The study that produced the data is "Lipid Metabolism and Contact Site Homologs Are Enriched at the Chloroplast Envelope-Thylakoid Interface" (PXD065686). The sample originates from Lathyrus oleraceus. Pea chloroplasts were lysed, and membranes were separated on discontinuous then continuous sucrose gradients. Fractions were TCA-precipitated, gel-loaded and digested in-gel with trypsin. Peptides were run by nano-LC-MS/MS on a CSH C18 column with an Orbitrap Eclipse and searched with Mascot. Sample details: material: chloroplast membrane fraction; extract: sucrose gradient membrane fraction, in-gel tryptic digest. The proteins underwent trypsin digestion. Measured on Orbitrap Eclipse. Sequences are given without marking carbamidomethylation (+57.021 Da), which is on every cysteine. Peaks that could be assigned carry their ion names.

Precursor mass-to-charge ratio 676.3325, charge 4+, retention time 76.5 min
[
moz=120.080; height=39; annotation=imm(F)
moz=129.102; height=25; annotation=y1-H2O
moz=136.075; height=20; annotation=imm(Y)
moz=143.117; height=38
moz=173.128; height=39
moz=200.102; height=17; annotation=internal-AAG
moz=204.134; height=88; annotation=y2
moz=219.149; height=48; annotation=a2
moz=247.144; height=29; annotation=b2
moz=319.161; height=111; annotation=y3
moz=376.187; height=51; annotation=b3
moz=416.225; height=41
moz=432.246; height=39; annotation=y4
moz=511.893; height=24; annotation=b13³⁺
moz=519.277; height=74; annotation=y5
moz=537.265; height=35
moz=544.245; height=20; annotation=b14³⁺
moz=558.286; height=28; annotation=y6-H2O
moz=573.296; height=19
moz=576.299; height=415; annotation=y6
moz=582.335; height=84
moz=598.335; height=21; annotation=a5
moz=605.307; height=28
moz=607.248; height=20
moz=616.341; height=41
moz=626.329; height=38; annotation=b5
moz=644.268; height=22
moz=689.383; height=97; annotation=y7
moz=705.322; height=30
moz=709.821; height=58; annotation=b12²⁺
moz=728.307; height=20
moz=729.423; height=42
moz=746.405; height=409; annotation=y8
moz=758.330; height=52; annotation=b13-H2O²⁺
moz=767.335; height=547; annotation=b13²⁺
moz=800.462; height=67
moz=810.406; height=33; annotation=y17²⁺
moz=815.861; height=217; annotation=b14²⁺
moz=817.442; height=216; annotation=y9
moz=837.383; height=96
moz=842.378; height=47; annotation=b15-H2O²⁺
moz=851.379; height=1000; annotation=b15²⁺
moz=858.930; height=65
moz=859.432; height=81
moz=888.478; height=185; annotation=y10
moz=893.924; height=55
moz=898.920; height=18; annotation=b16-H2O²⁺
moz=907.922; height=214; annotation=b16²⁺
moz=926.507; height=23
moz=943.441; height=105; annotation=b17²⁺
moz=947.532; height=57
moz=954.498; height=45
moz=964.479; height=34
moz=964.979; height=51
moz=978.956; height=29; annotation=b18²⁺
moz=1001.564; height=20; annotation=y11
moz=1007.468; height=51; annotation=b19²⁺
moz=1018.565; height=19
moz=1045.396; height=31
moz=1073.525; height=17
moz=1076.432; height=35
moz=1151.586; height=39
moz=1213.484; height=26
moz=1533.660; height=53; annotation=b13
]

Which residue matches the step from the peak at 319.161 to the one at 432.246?
Measured gap 113.085 versus residue mass 113.084: a match to leucine or isoleucine (L/I).

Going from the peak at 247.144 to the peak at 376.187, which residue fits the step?
Difference 129.043, in line with glutamate (E) (residue mass 129.043).

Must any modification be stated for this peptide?
No, there is none to report.

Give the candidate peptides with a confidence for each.
- FVELHGDREGYDDPAIAAGLGSIDGK, 99%

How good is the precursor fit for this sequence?
The deviation from the calculated m/z of 676.3319 is +0.9 ppm.